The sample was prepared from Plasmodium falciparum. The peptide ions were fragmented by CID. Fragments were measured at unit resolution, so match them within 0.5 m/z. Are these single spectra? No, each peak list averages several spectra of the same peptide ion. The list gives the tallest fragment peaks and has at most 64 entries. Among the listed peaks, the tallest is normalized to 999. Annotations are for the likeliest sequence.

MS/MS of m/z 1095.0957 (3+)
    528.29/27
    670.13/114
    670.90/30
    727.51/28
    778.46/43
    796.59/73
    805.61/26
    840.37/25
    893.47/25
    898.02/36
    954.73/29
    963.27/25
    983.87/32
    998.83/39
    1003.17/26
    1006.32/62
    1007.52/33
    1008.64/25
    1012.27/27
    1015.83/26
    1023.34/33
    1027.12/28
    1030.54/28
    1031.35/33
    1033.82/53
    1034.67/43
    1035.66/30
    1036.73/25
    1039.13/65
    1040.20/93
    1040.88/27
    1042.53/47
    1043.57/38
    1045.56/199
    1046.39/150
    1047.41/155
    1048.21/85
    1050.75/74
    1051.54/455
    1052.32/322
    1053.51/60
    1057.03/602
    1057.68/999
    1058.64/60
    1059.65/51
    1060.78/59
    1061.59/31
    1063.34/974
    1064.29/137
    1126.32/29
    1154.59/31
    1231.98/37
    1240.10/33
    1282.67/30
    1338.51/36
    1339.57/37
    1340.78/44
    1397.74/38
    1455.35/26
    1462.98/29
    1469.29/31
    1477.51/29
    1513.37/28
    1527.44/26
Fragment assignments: b20-H2O^2 1057.03, y12^2 670.13, y6 778.46, b27-H3PO4^2 1462.98, b19^2 1030.54, y4 528.29
Best match: SKEEMSNNNNNNNS[+79.9663]SSNGGAFNNSYHESR - less likely; or SKEEMSNNNNNNNSS[+79.9663]SNGGAFNNSYHESR - less likely; or S[+79.9663]KEEMSNNNNNNNSSSNGGAFNNSYHESR - less likely; or SKEEMSNNNNNNNSSS[+79.9663]NGGAFNNSYHESR - less likely
Same sequence; the site is what is uncertain.